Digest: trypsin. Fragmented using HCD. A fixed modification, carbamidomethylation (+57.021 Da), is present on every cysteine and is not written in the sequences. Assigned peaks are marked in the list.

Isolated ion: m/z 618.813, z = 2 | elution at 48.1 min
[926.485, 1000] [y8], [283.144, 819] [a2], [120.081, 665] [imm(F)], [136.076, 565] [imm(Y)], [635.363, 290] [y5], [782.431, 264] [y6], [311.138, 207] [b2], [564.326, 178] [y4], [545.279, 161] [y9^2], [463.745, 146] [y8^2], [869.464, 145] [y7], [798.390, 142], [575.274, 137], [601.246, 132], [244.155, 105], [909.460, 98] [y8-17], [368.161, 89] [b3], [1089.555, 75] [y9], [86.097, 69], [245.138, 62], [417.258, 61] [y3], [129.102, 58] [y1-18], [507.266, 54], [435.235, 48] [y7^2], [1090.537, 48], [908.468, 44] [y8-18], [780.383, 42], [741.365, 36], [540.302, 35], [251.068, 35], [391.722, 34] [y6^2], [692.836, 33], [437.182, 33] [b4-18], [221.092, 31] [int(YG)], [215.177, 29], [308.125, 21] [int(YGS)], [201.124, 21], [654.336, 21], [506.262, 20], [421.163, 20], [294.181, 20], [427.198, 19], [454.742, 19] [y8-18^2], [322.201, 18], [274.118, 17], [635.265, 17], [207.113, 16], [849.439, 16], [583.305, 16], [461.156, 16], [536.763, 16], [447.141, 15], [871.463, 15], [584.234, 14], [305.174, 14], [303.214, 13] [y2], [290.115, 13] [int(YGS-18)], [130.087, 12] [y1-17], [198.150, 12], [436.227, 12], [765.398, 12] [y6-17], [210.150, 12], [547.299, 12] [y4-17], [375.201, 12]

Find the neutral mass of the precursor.
A neutral mass of 1235.611 Da follows from (m/z − 1.00728) × 2.

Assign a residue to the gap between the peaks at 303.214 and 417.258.
Subtraction gives 114.044, which matches the residue mass of asparagine (N) (114.043).

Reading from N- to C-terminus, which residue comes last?
It is lysine (K).

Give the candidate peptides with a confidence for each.
FYGSFAFNRK - very high, 99%

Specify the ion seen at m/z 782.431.
It is y6 at m/z 782.431: the last 6 residues (FAFNRK), charge 1+.

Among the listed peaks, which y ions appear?
y2, y3, y4, y5, y6, y7, y8 and y9.